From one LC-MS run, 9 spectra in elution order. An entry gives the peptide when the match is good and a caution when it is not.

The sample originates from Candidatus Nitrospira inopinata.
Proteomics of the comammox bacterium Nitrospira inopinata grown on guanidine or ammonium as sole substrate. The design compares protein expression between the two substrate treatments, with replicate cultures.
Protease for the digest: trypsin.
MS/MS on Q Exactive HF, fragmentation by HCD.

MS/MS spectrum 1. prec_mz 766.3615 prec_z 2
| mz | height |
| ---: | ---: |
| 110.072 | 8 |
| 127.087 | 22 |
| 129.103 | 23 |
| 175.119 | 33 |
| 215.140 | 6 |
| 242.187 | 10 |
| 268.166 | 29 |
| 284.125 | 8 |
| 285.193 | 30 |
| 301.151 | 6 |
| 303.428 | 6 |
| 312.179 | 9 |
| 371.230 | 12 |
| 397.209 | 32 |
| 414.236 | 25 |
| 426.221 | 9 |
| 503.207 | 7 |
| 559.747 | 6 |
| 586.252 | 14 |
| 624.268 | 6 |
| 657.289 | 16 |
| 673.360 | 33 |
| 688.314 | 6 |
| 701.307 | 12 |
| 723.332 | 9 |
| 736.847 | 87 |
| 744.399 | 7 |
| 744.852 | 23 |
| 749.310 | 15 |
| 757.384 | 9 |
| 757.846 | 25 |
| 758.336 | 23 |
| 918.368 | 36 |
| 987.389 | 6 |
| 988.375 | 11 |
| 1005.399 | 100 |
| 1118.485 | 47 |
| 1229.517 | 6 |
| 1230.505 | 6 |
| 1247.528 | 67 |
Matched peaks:
* 110.07 = immonium H
* 129.10 = a1
* 175.12 = y1
* 268.17 = b2-NH3
* 285.19 = b2
* 312.18 = y2
* 371.23 = int KEI
* 397.21 = b3-NH3
* 414.24 = b3
* 426.22 = y3
* 503.21 = y8++
* 559.75 = y9++
* 586.25 = y4
* 624.27 = y10++
* 657.29 = y5
* 688.31 = y11++
* 757.85 = p-NH3++
* 758.34 = y6
* 918.37 = y7
* 987.39 = y8-H2O
* 988.38 = y8-NH3
* 1005.40 = y8
* 1118.49 = y9
* 1229.52 = y10-H2O
* 1230.51 = y10-NH3
* 1247.53 = y10
First choice: (carb)-LKEISC(cam)TAC(cam)NHR (0.65); else LK(carb)EISC(cam)TAC(cam)NHR (0.25)
Positional isomers that this scan does not fully resolve.
Observed mass: 1530.708 Da

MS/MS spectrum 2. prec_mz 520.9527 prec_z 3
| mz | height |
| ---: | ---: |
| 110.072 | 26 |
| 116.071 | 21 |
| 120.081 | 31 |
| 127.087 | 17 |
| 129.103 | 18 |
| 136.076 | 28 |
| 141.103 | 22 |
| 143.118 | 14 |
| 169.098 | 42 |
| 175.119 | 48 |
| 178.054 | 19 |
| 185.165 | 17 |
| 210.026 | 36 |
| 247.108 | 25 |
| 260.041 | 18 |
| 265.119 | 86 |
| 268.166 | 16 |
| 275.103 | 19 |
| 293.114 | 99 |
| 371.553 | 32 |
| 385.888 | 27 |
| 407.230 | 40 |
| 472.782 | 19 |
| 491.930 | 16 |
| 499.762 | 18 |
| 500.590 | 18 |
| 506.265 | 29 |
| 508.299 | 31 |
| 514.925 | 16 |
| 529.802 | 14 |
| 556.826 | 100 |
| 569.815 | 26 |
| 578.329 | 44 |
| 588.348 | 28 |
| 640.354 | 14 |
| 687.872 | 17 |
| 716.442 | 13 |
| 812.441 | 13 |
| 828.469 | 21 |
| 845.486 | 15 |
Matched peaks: no assignments
First choice: none found
Observed mass: 1559.836 Da

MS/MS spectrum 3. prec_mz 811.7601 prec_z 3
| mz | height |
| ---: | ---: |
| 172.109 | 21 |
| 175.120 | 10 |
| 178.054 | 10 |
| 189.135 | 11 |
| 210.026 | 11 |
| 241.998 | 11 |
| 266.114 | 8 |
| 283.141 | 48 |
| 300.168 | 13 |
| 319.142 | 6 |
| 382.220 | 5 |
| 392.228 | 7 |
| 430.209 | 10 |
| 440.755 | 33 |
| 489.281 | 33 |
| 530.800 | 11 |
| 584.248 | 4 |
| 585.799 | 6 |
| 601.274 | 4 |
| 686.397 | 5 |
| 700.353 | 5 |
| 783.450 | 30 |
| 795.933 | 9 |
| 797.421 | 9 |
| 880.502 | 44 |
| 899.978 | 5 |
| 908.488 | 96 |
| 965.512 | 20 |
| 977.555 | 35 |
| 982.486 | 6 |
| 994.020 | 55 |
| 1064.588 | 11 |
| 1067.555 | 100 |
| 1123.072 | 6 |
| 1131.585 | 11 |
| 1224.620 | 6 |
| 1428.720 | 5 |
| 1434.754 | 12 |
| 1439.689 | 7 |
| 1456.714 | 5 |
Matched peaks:
* 172.11 = b1
* 175.12 = y1
* 283.14 = b2-NH3
* 300.17 = b2
* 319.14 = int FGN
* 382.22 = int PQR
* 392.23 = y8++
* 430.21 = b3-NH3
* 440.76 = y9++
* 489.28 = y10++
* 601.27 = b5-NH3
* 686.40 = y7
* 783.45 = y8
* 795.93 = y15++
* 880.50 = y9
* 899.98 = y17-NH3++
* 908.49 = y17++
* 965.51 = y18++
* 977.56 = y10
* 982.49 = b8-NH3
* 994.02 = y19++
* 1064.59 = y11
* 1067.56 = y20++
* 1123.07 = y21-NH3++
* 1131.59 = y21++
* 1224.62 = y12
* 1428.72 = a12
* 1434.75 = y14
* 1439.69 = b12-NH3
* 1456.71 = b12
First choice: (carb)-KQFGNPQRPLC(cam)SPPPGQGAVVR (0.80); else K(carb)QFGNPQRPLC(cam)SPPPGQGAVVR (0.10)
Positional isomers that this scan does not fully resolve.
Observed mass: 2432.258 Da

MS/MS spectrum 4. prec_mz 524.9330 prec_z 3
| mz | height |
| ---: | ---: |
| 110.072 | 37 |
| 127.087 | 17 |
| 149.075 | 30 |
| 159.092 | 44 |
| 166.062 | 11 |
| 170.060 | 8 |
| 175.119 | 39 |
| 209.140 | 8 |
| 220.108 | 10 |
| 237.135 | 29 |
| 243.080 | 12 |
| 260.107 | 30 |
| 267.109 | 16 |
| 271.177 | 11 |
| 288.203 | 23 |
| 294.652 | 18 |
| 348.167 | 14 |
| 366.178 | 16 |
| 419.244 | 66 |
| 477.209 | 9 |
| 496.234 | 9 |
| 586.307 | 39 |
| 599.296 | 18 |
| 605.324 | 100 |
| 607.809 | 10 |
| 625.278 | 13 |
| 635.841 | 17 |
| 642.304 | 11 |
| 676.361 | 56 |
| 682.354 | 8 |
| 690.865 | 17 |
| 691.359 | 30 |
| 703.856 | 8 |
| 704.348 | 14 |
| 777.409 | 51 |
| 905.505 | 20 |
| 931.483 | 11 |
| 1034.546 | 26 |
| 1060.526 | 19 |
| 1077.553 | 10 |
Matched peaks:
* 110.07 = immonium H
* 159.09 = immonium W
* 175.12 = y1
* 209.14 = int VH-CO
* 237.14 = int VH
* 243.08 = b2-NH3
* 260.11 = b2
* 267.11 = int HE
* 271.18 = y2-NH3
* 288.20 = y2
* 294.65 = y4-NH3++
* 348.17 = int VHE-H2O
* 366.18 = int VHE
* 419.24 = y3
* 496.23 = b4
* 599.30 = y9-NH3++
* 605.32 = y4
* 607.81 = y9++
* 625.28 = b5
* 676.36 = y5
* 777.41 = y6
* 931.48 = y7-NH3
* 1060.53 = y8-NH3
* 1077.55 = y8
First choice: MQVHEK(carb)TAWMLR (0.90)
Calculated mass: 1571.7701 Da; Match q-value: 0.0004; Observed mass: 1571.777 Da

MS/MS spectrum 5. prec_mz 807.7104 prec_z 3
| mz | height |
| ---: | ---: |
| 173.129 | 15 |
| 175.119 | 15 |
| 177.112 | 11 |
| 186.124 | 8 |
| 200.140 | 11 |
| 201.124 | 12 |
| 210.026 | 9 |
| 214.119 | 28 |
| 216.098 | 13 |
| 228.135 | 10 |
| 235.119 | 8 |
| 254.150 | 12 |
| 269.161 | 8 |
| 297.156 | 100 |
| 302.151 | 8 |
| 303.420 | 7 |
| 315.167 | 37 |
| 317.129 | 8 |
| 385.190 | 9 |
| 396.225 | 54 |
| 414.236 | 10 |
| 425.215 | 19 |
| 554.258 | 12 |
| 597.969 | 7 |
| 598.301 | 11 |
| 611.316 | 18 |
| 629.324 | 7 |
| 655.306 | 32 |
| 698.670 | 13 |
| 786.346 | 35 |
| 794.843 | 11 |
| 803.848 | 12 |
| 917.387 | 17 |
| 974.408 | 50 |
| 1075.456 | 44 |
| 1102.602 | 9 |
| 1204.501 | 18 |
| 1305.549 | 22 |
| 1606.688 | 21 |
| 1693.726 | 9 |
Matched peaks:
* 173.13 = int TV-CO
* 175.12 = y1
* 186.12 = a2
* 201.12 = int TV
* 214.12 = b2
* 216.10 = int NT
* 297.16 = b3-H2O
* 302.15 = int PGF
* 315.17 = b3
* 396.23 = b4-H2O
* 414.24 = b4
* 425.22 = y3
* 554.26 = y4
* 611.32 = b6-H2O
* 629.32 = b6
* 655.31 = y5
* 786.35 = y6
* 794.84 = y14-H2O++
* 803.85 = y14++
* 917.39 = y7
* 974.41 = y8
* 1075.46 = y9
* 1204.50 = y10
* 1305.55 = y11
* 1606.69 = y14
* 1693.73 = y15
First choice: (carb)-GITVNTVSPGFTETGMMTESYR (0.90)
Calculated mass: 2420.0988 Da; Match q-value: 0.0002; Observed mass: 2420.109 Da

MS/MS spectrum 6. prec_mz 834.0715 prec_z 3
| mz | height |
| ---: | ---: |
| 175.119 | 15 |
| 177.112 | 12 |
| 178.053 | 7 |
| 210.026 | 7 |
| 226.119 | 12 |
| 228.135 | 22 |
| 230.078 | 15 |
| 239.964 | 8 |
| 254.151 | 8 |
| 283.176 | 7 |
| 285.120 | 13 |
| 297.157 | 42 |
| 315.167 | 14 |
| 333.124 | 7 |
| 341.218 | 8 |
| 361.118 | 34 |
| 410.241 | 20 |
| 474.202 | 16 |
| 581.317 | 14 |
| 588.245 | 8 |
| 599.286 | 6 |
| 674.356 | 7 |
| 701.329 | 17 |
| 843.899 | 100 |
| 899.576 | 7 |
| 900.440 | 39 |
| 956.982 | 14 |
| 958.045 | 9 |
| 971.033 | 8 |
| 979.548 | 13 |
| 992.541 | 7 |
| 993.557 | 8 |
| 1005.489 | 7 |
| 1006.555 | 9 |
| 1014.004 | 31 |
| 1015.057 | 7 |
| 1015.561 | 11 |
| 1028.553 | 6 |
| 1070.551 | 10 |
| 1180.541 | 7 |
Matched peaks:
* 175.12 = y1
* 226.12 = int PQ
* 228.14 = int LN
* 230.08 = b2
* 333.12 = a3
* 341.22 = int LNL
* 361.12 = b3
* 474.20 = b4
* 581.32 = y4
* 588.25 = b5
* 599.29 = y9++
* 701.33 = b6
* 843.90 = y13++
* 900.44 = y14++
* 956.98 = y15++
* 1005.49 = y16-NH3++
* 1014.00 = y16++
* 1070.55 = y17++
* 1180.54 = y9-NH3
First choice: (carb)-ADMLNLLPQYTPEQFDSRYR (0.40); else none of these (0.60)
Observed mass: 2499.193 Da

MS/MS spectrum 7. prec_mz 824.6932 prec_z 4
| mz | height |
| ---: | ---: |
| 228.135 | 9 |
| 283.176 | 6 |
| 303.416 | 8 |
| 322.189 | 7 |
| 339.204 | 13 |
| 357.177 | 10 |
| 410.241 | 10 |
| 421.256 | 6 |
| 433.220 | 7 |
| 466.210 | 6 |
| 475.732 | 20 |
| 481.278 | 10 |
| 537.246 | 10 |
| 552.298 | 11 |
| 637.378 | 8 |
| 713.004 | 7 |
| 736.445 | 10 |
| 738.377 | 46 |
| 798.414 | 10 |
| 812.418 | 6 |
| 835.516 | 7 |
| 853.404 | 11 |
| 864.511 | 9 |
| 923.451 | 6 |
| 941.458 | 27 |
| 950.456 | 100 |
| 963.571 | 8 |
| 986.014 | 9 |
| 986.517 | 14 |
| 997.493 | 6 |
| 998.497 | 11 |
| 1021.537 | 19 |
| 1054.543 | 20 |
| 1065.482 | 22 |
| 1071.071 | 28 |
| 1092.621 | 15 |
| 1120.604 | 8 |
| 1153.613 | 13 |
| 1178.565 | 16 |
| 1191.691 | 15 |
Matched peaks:
* 228.14 = int QV
* 322.19 = y2
* 339.20 = b4
* 357.18 = int QLD
* 410.24 = b5
* 421.26 = y3
* 475.73 = y7++
* 481.28 = b6
* 552.30 = y4
* 738.38 = y5
* 812.42 = b9
* 853.40 = y6
* 923.45 = b10-H2O
* 941.46 = b10
* 950.46 = y7
* 986.01 = y16++
* 986.52 = y16++ M+1
* 1021.54 = y17++
* 1054.54 = b11
* 1065.48 = y8
* 1071.07 = y18++
* 1120.60 = y19++
* 1153.61 = b12
* 1178.57 = y9
First choice: LGPAAATTEELVVAARPLQVQLDPDWMVFR selected as M+2 (0.99)
Calculated mass: 3292.7278 Da; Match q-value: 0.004; Observed mass: 3294.744 Da (M+2 peak)

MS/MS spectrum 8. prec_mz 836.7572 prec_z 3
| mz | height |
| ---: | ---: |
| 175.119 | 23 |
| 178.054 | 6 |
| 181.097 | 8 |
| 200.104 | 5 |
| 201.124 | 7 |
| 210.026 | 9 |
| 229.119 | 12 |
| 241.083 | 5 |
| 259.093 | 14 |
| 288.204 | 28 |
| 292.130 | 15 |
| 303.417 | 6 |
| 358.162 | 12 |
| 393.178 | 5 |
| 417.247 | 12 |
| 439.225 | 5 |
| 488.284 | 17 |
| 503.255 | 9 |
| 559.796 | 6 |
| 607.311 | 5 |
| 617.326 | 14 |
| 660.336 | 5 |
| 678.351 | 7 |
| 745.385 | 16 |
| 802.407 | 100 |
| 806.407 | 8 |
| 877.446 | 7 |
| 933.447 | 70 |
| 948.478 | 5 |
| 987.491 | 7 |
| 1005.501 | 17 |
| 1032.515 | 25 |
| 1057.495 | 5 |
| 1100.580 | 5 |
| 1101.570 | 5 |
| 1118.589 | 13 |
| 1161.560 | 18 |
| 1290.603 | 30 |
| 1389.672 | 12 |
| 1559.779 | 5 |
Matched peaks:
* 175.12 = y1
* 200.10 = int AQ
* 201.12 = int VE-CO
* 229.12 = int VE
* 241.08 = int EE-H2O
* 259.09 = int EE
* 288.20 = y2
* 292.13 = b2
* 358.16 = int VEE
* 393.18 = b3
* 417.25 = y3
* 488.28 = y4
* 607.31 = b5
* 617.33 = y5
* 660.34 = b6-H2O
* 678.35 = b6
* 745.39 = y6
* 802.41 = y7
* 806.41 = b7
* 877.45 = b8
* 933.45 = y8
* 948.48 = b9
* 987.49 = b10-H2O
* 1005.50 = b10
* 1032.52 = y9
* 1100.58 = b11-H2O
* 1101.57 = b11-NH3
* 1118.59 = b11
* 1161.56 = y10
* 1290.60 = y11
* 1389.67 = y12
* 1559.78 = y14
First choice: YQTTLAQAAGLVEEVMGQEAEIR selected as M+1 (0.99)
Calculated mass: 2506.2374 Da; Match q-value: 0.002; Observed mass: 2507.250 Da (M+1 peak)

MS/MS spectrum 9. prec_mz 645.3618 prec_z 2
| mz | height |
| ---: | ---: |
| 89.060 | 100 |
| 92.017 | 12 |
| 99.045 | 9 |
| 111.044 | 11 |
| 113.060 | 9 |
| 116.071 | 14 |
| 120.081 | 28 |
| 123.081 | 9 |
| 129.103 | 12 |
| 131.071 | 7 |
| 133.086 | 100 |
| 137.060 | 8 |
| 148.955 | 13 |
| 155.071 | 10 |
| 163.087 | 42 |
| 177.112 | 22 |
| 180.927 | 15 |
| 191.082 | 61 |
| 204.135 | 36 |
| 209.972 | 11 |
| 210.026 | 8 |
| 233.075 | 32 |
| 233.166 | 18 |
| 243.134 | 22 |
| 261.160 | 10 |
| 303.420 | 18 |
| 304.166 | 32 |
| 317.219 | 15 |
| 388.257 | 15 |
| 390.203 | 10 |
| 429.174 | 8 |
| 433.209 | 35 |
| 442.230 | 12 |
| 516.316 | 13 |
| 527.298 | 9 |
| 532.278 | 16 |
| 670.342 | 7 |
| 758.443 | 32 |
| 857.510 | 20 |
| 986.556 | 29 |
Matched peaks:
* 120.08 = immonium F
* 129.10 = y1-H2O
* 163.09 = a1
* 191.08 = b1
* 204.14 = y2
* 243.13 = int IE
* 304.17 = b2
* 317.22 = y3
* 388.26 = y4
* 433.21 = b3
* 442.23 = int LEQA
* 516.32 = y5
* 532.28 = b4
* 758.44 = y7
* 857.51 = y8
* 986.56 = y9
First choice: (carb)-FIEVLEQAIGK (0.90)
Calculated mass: 1288.7027 Da; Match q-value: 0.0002; Observed mass: 1288.709 Da